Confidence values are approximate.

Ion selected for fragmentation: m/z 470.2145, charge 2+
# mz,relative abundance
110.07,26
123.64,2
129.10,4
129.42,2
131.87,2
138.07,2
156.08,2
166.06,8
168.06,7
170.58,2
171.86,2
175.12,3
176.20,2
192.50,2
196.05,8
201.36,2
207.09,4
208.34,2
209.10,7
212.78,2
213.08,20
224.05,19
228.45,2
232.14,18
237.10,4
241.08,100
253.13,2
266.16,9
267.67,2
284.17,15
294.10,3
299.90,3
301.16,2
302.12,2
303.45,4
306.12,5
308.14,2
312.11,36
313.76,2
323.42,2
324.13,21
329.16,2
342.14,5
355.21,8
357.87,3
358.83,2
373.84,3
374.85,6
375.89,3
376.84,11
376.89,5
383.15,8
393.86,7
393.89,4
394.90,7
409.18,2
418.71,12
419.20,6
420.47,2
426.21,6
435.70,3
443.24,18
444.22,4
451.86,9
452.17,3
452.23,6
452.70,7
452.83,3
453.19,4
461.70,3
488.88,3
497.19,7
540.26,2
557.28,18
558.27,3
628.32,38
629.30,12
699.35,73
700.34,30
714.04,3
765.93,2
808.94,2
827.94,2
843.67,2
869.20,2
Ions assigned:
* 241.08 = b2
* 699.35 = y7
* 628.32 = y6
* 312.11 = b3
* 110.07 = Imm-H
* 213.08 = a2
* 232.14 = y2
* 557.28 = y5
* 443.24 = y4
* 418.71 = y8^2
* 383.15 = b4
* 497.19 = b5
* 209.10 = int(HA)
* 426.21 = y4-17
* 175.12 = y1
* 461.70 = precursor-17^2
* 294.10 = b3-18
* 540.26 = y5-17
* 329.16 = y3-17
Possible peptides:
1) CHAANPNGR (confident)
Modifications: none
Elemental formula: C36H58N16O12S
Theoretical neutral mass: 938.4141 Da
Error: +0.4 ppm
Share of listed intensity explained: 55%
Bond coverage: 7 of 8
Protein's organism: Homo sapiens
Observed mass: 938.414 Da

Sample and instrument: Species listed for the study: Homo sapiens and Mycobacterium tuberculosis H37Rv. Sample conditions: material: exhaled breath condensate; extract: total protein, trypsin digest. Proteolysis: trypsin. The spectra were recorded on Q Exactive HF-X.